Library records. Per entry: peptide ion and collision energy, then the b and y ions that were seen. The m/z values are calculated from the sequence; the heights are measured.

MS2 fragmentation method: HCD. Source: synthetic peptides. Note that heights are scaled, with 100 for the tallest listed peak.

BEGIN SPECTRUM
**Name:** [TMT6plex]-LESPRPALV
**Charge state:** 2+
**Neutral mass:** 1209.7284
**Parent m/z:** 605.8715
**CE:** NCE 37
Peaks
m=118.086 i=3 <y1>
m=231.170 i=31 <y2>
m=302.207 i=2 <y3>
m=343.254 i=38 <b1>
m=399.260 i=28 <y4>
m=406.745 i=100 <b5(2+)>
m=455.271 i=4 <b6(2+)>
m=472.297 i=61 <b2>
m=490.790 i=22 <b7(2+)>
m=547.332 i=27 <b8(2+)>
m=555.361 i=1 <y5>
m=559.329 i=69 <b3>
m=652.414 i=27 <y6>
m=739.446 i=46 <y7>
m=812.483 i=8 <b5>
m=868.489 i=37 <y8>
m=980.573 i=1 <b7>
END SPECTRUM

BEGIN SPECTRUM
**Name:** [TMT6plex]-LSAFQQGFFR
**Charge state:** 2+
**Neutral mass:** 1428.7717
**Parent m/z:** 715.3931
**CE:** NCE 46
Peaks
m=175.119 i=69 <y1>
m=322.187 i=12 <y2>
m=343.254 i=48 <b1>
m=430.286 i=58 <b2>
m=469.256 i=5 <y3>
m=501.323 i=100 <b3>
m=526.277 i=11 <y4>
m=648.392 i=48 <b4>
m=654.336 i=5 <y5>
m=776.450 i=20 <b5>
m=782.394 i=4 <y6>
m=904.509 i=5 <b6>
m=929.463 i=4 <y7>
m=961.530 i=5 <b7>
m=1000.500 i=3 <y8>
m=1087.532 i=7 <y9>
END SPECTRUM

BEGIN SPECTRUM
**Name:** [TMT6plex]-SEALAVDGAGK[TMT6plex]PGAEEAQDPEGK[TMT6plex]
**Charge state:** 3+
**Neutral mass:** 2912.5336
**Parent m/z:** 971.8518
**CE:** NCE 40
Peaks
m=317.202 i=13 <b1>
m=376.276 i=11 <y1>
m=433.297 i=31 <y2>
m=446.245 i=34 <b2>
m=517.282 i=41 <b3>
m=562.340 i=5 <y3>
m=630.366 i=40 <b4>
m=659.393 i=100 <y4>
m=701.403 i=33 <b5>
m=729.422 i=11 <b11(2+)>
m=774.419 i=7 <y5>
m=800.472 i=13 <b6>
m=806.459 i=2 <b13(2+)>
m=841.978 i=2 <b14(2+)>
m=902.478 i=3 <y6>
m=906.499 i=3 <b15(2+)>
m=915.498 i=22 <b7>
m=971.020 i=3 <b16(2+)>
m=971.518 i=7 <y15(2+)>
m=972.520 i=7 <b8>
m=973.515 i=5 <y7>
m=1000.028 i=2 <y16(2+)>
m=1006.539 i=1 <b17(2+)>
m=1043.557 i=5 <b9>
m=1100.578 i=4 <b10>
m=1102.558 i=2 <y8>
m=1128.081 i=2 <b19(2+)>
m=1359.659 i=1 <y11>
m=1456.712 i=5 <y12>
END SPECTRUM

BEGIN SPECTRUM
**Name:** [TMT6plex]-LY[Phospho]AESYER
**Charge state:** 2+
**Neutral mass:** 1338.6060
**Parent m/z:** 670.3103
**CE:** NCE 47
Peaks
m=175.119 i=100 <y1>
m=304.162 i=14 <y2>
m=343.254 i=41 <b1>
m=467.225 i=10 <y3>
m=554.257 i=27 <y4>
m=586.284 i=35 <b2>
m=657.321 i=25 <b3>
m=683.299 i=5 <y5>
m=754.337 i=6 <y6>
m=786.364 i=22 <b4>
m=873.396 i=4 <b5>
m=997.366 i=3 <y7>
END SPECTRUM

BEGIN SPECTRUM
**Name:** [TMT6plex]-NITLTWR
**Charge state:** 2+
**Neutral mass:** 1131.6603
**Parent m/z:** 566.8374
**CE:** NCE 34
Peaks
m=175.119 i=100 <y1>
m=344.213 i=35 <b1>
m=361.198 i=10 <y2>
m=457.297 i=28 <b2>
m=462.246 i=7 <y3>
m=575.330 i=11 <y4>
m=671.429 i=58 <b4>
m=676.378 i=29 <y5>
m=772.477 i=82 <b5>
m=789.462 i=27 <y6>
m=958.556 i=10 <b6>
END SPECTRUM

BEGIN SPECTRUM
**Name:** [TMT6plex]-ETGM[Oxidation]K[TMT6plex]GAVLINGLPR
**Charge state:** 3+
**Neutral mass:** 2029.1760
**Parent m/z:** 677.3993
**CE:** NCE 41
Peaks
m=175.119 i=63 <y1>
m=272.172 i=82 <y2>
m=359.213 i=100 <b1>
m=385.256 i=11 <y3>
m=442.277 i=50 <y4>
m=460.260 i=32 <b2>
m=505.311 i=5 <y10(2+)>
m=511.291 i=3 <b5(2+)>
m=517.282 i=29 <b3>
m=539.802 i=8 <b6(2+)>
m=556.320 i=37 <y5>
m=575.321 i=32 <b7(2+)>
m=624.855 i=42 <b8(2+)>
m=669.404 i=42 <y6>
m=681.397 i=26 <b9(2+)>
m=683.940 i=58 <y11(2+)>
m=782.488 i=53 <y7>
m=794.960 i=8 <b11(2+)>
m=823.471 i=8 <b12(2+)>
m=881.557 i=26 <y8>
m=952.594 i=24 <y9>
m=1009.615 i=71 <y10>
END SPECTRUM

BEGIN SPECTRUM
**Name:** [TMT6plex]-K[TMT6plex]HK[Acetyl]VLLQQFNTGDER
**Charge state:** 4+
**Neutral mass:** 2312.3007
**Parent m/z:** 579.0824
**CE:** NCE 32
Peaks
m=175.119 i=9 <y1>
m=289.132 i=1 <y5(2+)>
m=298.869 i=10 <b3(3+)>
m=304.162 i=55 <y2>
m=331.892 i=32 <b4(3+)>
m=362.747 i=4 <b2(2+)>
m=369.587 i=39 <b5(3+)>
m=407.281 i=9 <b6(3+)>
m=419.188 i=3 <y3>
m=447.800 i=30 <b3(2+)>
m=449.967 i=17 <b7(3+)>
m=476.210 i=19 <y4>
m=492.654 i=11 <b8(3+)>
m=497.334 i=74 <b4(2+)>
m=541.676 i=3 <b9(3+)>
m=553.876 i=100 <b5(2+)>
m=577.258 i=21 <y5>
m=587.428 i=1 <b1>
m=610.418 i=60 <b6(2+)>
m=674.447 i=39 <b7(2+)>
m=691.301 i=33 <y6>
m=724.487 i=4 <b2>
m=738.477 i=23 <b8(2+)>
m=812.011 i=1 <b9(2+)>
m=838.369 i=15 <y7>
m=869.032 i=1 <b10(2+)>
m=966.428 i=6 <y8>
m=1094.486 i=1 <y9>
END SPECTRUM

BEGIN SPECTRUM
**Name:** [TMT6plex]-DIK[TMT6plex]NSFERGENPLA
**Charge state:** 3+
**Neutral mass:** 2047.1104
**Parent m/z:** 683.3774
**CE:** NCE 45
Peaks
m=203.139 i=12 <y2>
m=300.192 i=16 <y3>
m=345.197 i=100 <b1>
m=408.273 i=12 <b3(2+)>
m=414.235 i=1 <y4>
m=458.281 i=16 <b2>
m=465.295 i=17 <b4(2+)>
m=508.811 i=23 <b5(2+)>
m=582.345 i=15 <b6(2+)>
m=646.866 i=20 <b7(2+)>
m=753.427 i=2 <b9(2+)>
m=756.400 i=7 <y7>
m=795.925 i=7 <y12(2+)>
m=817.949 i=5 <b10(2+)>
m=852.468 i=6 <y13(2+)>
m=874.970 i=9 <b11(2+)>
m=1032.511 i=2 <y9>
m=1119.543 i=4 <y10>
m=1233.586 i=2 <y11>
END SPECTRUM

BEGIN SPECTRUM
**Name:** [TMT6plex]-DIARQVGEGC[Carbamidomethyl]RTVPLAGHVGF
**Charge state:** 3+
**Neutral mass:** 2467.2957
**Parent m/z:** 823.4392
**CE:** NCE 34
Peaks
m=166.086 i=7 <y1>
m=223.108 i=8 <y2>
m=294.150 i=6 <y6(2+)>
m=322.176 i=3 <y3>
m=343.213 i=7 <b4(2+)>
m=345.197 i=15 <b1>
m=407.243 i=1 <b5(2+)>
m=456.777 i=1 <b6(2+)>
m=458.281 i=3 <b2>
m=459.235 i=6 <y4>
m=516.257 i=3 <y5>
m=529.318 i=3 <b3>
m=549.809 i=7 <b8(2+)>
m=587.294 i=3 <y6>
m=685.419 i=3 <b4>
m=685.854 i=1 <y13(2+)>
m=736.385 i=6 <b11(2+)>
m=778.886 i=8 <y15(2+)>
m=786.909 i=3 <b12(2+)>
m=797.430 i=4 <y8>
m=828.420 i=13 <y16(2+)>
m=836.444 i=6 <b13(2+)>
m=884.970 i=1 <b14(2+)>
m=941.512 i=7 <b15(2+)>
m=977.031 i=13 <b16(2+)>
m=997.547 i=17 <y10>
m=1005.541 i=100 <b17(2+)>
m=1062.560 i=3 <y20(2+)>
m=1074.071 i=10 <b18(2+)>
m=1098.610 i=4 <b8>
m=1155.632 i=1 <b9>
END SPECTRUM

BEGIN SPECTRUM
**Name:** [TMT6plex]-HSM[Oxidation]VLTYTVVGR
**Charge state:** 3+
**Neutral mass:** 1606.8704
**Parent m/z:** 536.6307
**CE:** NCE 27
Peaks
m=175.119 i=4 <y1>
m=227.634 i=2 <b2(2+)>
m=232.140 i=4 <y2>
m=266.166 i=1 <y5(2+)>
m=301.152 i=42 <b3(2+)>
m=331.209 i=12 <y3>
m=347.698 i=4 <y6(2+)>
m=350.686 i=100 <b4(2+)>
m=367.229 i=4 <b1>
m=398.222 i=2 <y7(2+)>
m=407.228 i=23 <b5(2+)>
m=430.277 i=17 <y4>
m=454.261 i=2 <b2>
m=454.764 i=1 <y8(2+)>
m=457.752 i=18 <b6(2+)>
m=504.298 i=2 <y9(2+)>
m=531.325 i=40 <y5>
m=539.284 i=2 <b7(2+)>
m=589.807 i=4 <b8(2+)>
m=601.297 i=12 <b3>
m=694.388 i=35 <y6>
m=700.365 i=20 <b4>
m=717.387 i=2 <b11(2+)>
m=795.436 i=57 <y7>
m=813.449 i=7 <b5>
m=908.520 i=12 <y8>
m=914.497 i=4 <b6>
m=1007.588 i=3 <y9>
END SPECTRUM

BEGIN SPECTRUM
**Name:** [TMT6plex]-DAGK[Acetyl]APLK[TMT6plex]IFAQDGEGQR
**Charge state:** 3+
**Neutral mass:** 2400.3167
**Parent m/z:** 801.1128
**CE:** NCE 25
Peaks
m=175.119 i=13 <y1>
m=345.197 i=18 <b1>
m=360.199 i=25 <y3>
m=416.234 i=10 <b2>
m=546.263 i=84 <y5>
m=641.400 i=31 <b8(2+)>
m=643.361 i=11 <b4>
m=697.942 i=41 <b9(2+)>
m=714.398 i=24 <b5>
m=739.402 i=8 <y11(2+)>
m=771.476 i=29 <b10(2+)>
m=806.995 i=15 <b11(2+)>
m=844.470 i=28 <y13(2+)>
m=860.386 i=9 <y8>
m=871.024 i=11 <b12(2+)>
m=879.989 i=9 <y14(2+)>
m=928.538 i=100 <b13(2+)>
m=993.552 i=11 <y16(2+)>
m=1007.454 i=12 <y9>
m=1021.570 i=28 <b15(2+)>
m=1029.071 i=20 <y17(2+)>
m=1114.110 i=10 <b17(2+)>
END SPECTRUM